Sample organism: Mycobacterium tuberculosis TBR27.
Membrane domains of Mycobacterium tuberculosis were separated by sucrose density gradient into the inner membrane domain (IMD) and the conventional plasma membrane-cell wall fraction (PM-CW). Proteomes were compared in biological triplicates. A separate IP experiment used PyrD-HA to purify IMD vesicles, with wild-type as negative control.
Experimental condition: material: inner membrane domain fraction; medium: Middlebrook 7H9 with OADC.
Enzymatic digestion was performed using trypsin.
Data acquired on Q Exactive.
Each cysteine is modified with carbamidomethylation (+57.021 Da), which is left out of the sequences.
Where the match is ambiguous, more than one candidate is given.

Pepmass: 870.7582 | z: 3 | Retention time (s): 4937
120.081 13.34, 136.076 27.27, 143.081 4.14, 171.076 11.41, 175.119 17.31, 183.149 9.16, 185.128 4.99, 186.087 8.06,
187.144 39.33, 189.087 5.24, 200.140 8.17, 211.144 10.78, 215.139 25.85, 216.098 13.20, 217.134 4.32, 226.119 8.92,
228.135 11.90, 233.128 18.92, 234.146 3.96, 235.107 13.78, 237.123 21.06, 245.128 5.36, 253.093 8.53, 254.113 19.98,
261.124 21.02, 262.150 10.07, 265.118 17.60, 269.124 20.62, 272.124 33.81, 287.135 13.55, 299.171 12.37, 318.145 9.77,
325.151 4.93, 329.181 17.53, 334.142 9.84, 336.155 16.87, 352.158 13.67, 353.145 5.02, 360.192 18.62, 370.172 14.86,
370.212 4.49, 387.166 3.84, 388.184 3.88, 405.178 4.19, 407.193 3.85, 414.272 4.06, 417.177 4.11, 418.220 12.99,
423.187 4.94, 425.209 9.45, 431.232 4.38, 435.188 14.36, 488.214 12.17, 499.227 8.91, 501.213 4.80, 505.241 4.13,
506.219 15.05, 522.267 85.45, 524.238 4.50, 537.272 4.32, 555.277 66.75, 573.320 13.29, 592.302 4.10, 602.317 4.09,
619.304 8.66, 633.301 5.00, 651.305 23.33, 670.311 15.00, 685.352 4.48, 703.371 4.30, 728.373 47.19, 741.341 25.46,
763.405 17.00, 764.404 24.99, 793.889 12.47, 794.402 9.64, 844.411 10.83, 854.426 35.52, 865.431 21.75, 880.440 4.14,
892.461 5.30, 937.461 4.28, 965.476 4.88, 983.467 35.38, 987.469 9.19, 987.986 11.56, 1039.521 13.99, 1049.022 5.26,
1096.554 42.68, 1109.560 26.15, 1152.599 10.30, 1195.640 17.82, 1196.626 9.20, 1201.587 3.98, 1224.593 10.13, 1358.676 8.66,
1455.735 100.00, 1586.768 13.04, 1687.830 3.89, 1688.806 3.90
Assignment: TSTYALTNATMPYVLELADHGWR
Assignment confidence: near certain
Modifications: none
Molecular formula: C117H176N30O36S
Theoretical neutral mass: 2609.2584 Da
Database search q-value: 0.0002
Protein: Alanine dehydrogenase (ald, P9WQB1)
Protein's organism: Mycobacterium tuberculosis
Residues whose order the peaks leave open: T1-S2, T3-A5, T7-A9, Y13-V14, G21-W22
Fragment matches: y1 = 175.119, y3 = 418.220, y4 = 555.277, y5 = 670.311, y6 = 741.341, y7 = 854.426, y8 = 983.467, y9 = 1096.554, y11 = 1358.676, y12 = 1455.735, y12^2 = 728.373, y13 = 1586.768, y13^2 = 793.889, y14 = 1687.830, y14^2 = 844.411, y17^2 = 987.469, b2 = 189.087, b5 = 524.238, y4-18 = 537.272, b2-18 = 171.076, b3-18 = 272.124, b4-18 = 435.188, b5-18 = 506.219, b6-18 = 619.304, AL internal = 185.128, NA internal = 186.087, LT-28 internal = 187.144, LT internal = 215.139, TN internal = 216.098, PY-28 internal = 233.128, YA internal = 235.107, TY-28 internal = 237.123, DH internal = 253.093, PY internal = 261.124, TY internal = 265.118, TNA-18 internal = 269.124, TNA internal = 287.135, TYA-18 internal = 318.145, LTN internal = 329.181, TYA internal = 336.155, PYV internal = 360.192, TNAT internal = 388.184, STYA internal = 423.187, PYVLE internal = 602.317, imm Y = 136.076, y13^2 iso1 = 794.402, y17^2 iso1 = 987.986, y14 iso1 = 1688.806